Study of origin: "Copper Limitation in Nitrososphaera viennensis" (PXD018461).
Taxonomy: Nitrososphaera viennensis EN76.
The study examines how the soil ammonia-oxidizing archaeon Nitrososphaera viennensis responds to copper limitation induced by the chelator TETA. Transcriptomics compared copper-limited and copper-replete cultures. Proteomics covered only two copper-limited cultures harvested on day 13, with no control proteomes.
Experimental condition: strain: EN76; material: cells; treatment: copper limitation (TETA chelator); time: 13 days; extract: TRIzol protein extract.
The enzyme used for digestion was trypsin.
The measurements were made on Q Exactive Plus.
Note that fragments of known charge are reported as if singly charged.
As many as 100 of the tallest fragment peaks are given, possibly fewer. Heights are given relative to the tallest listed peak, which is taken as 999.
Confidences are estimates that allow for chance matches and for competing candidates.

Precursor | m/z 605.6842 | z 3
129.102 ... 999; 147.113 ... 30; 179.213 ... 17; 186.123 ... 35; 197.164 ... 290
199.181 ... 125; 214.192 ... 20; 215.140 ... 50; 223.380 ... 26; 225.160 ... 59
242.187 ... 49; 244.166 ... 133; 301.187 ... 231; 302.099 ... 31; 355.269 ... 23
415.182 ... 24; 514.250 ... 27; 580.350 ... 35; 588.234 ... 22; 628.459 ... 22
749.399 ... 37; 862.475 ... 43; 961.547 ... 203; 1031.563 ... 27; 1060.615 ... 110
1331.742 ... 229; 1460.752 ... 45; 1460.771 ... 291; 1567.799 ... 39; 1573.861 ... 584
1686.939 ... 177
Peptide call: KIIEGDVVVIRYEGPK
Confidence: very high
Elemental formula: C83H139N21O24
Bonds covered: 12 of 15
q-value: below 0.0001
Protein: Dihydroxy-acid dehydratase (ilvD, A0A060HN71)
Protein's organism: Nitrososphaera viennensis
Neutral mass: 1814.031 Da
Fragment assignments:
  129.102 y1-H2O
  147.113 y1
  214.192 a2
  225.160 b2-NH3
  242.187 b2
  244.166 y2
  301.187 y3
  302.099 internal EGD
  355.269 b3
  415.182 internal IEGD
  580.350 y10++
  749.399 y6
  862.475 y7
  961.547 y8
  1060.615 y9
  1331.742 y12
  1460.771 y13
  1573.861 y14
  1686.939 y15